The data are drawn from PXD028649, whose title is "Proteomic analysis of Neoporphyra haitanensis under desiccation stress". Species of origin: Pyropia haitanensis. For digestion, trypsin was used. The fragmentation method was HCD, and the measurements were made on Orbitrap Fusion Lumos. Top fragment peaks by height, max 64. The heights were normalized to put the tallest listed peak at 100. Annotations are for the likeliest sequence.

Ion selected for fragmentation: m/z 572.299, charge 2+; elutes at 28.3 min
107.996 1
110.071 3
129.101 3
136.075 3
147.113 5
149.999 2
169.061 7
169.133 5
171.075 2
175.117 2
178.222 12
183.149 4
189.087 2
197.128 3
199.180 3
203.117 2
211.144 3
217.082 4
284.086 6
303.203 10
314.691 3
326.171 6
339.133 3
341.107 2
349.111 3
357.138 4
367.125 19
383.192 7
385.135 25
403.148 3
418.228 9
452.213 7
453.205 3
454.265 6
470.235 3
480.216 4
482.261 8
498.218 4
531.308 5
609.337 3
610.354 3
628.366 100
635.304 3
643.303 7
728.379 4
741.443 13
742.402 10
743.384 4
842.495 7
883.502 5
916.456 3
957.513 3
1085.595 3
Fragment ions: 129.10 y1-H2O, 147.11 y1, 169.06 b2-H2O, 183.15 int LP-CO, 189.09 int DT-CO, 211.14 int LP, 217.08 int DT, 284.09 b3-H2O, 303.20 y3, 314.69 y6++, 326.17 int PID, 383.19 int PIDG, 385.14 b4-H2O, 403.15 b4, 418.23 y4, 482.26 int PIDGV, 498.22 b5-H2O, 531.31 y5, 610.35 y6-H2O, 628.37 y6, 741.44 y7, 842.50 y8, 957.51 y9
Top hit: EGDTLPIDGVK - confident
Mods: none
Monoisotopic mass: 1142.5819 Da
Backbone bonds with an ion: 8 of 10
Protein: PrxR (A0A0A7U1B7)
Residues: 5-15
Order taken from the database: E1-G2, G9-V10